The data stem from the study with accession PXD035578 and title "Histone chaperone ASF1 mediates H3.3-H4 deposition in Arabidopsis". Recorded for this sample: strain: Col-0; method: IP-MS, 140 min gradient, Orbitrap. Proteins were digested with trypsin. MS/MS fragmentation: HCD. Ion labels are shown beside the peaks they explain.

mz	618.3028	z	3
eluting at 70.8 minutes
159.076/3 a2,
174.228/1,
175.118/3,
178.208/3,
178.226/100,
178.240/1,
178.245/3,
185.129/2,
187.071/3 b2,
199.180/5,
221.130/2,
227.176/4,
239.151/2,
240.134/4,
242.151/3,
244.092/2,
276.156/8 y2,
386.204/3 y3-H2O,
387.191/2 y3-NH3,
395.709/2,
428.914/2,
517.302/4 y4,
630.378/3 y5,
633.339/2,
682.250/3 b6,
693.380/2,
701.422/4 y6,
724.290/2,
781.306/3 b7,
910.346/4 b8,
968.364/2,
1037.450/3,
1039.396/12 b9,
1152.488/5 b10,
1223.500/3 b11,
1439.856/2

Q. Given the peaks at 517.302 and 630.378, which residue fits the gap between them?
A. gap=113.076; residue=leucine or isoleucine (L/I); residue mass=113.084

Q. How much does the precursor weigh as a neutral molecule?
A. 1851.887 Da = 3 × (m/z − 1.00728).

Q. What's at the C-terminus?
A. It is glutamate (E).

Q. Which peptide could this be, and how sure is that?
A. ADNEDHVEEIALLQKE 0.99

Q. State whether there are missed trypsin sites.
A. Number missed: 1, directly after K15.

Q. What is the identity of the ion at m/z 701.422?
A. m/z 701.422 is due to y6, that is, the last 6 residues (ALLQKE), charge 1+.